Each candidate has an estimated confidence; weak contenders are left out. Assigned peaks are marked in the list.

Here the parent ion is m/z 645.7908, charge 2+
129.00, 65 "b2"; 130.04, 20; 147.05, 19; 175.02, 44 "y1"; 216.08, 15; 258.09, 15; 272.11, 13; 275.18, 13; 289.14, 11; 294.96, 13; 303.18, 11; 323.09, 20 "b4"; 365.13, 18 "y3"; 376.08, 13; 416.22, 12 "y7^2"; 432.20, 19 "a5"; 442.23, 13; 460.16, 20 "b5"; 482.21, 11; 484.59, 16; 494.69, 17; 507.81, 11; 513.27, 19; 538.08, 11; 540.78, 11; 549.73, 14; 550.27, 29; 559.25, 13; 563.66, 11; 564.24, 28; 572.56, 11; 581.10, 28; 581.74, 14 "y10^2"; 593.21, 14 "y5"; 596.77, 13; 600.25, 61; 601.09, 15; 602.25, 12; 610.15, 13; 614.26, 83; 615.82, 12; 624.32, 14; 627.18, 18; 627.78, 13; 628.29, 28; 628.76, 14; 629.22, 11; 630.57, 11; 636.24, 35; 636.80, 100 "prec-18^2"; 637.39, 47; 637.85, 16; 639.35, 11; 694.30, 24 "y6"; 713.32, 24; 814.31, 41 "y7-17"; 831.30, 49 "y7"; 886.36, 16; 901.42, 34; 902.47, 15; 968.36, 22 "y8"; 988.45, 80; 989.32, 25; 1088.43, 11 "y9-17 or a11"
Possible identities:
  GAGHHHTLDSCR [0.99]
Chemical formula: C51H79N21O17S
Cleavages seen: 7 of 11

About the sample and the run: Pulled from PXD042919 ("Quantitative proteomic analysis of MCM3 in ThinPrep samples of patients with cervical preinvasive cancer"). organism=Homo sapiens. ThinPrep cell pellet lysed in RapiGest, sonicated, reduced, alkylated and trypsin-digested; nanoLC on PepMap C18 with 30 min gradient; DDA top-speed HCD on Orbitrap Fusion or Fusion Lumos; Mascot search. Sample conditions: material: cervical cytology cells (ThinPrep liquid-based sample); method: Orbitrap Fusion Lumos, DDA. Protease for the digest: trypsin. MS2 resolution: low (0.5 m/z tolerance).